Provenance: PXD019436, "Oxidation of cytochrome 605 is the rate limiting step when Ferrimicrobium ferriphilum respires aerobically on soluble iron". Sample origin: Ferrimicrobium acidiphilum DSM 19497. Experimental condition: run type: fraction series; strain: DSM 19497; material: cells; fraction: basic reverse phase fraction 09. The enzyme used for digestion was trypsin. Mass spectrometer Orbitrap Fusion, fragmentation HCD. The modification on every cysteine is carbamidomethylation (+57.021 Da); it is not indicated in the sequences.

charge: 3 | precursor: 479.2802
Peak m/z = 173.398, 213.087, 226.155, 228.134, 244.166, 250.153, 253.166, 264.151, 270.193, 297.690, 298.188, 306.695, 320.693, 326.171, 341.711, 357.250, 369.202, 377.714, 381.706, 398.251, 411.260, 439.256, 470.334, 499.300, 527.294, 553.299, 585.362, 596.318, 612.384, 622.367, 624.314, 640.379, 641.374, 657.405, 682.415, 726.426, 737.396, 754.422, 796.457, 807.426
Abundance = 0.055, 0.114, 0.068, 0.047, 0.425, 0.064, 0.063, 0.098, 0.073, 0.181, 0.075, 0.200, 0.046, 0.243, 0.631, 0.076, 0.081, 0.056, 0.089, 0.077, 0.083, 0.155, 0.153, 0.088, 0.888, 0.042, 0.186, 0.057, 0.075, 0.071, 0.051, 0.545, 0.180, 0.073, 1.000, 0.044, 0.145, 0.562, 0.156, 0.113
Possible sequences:
1. LRQELNPDLLPK (99%)
Formula: C64H110N18O19; Calculated monoisotopic mass: 1434.8195 Da; Mass error: -0.5 ppm; Backbone bonds with an ion: 9 of 11; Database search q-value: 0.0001; Protein's organism: Ferrimicrobium acidiphilum; Precursor neutral mass: 1434.819 Da; Order not fixed by the main ion series: L1-R2, P11-K12
Annotated peaks: 213.087 internal-PD, 226.155 y2-H2O, 228.134 internal-LN, 244.166 y2, 253.166 b2-NH3, 264.151 b4 2+, 270.193 b2, 320.693 b5 2+, 326.171 internal-PDL, 341.711 y6 2+, 357.250 y3, 369.202 b6-NH3 2+, 377.714 b6 2+, 398.251 b3, 439.256 internal-PDLL, 470.334 y4, 499.300 a4, 527.294 b4, 585.362 y5, 612.384 a5, 622.367 b5-H2O, 640.379 b5, 682.415 y6, 726.426 a6, 737.396 b6-NH3, 754.422 b6, 796.457 y7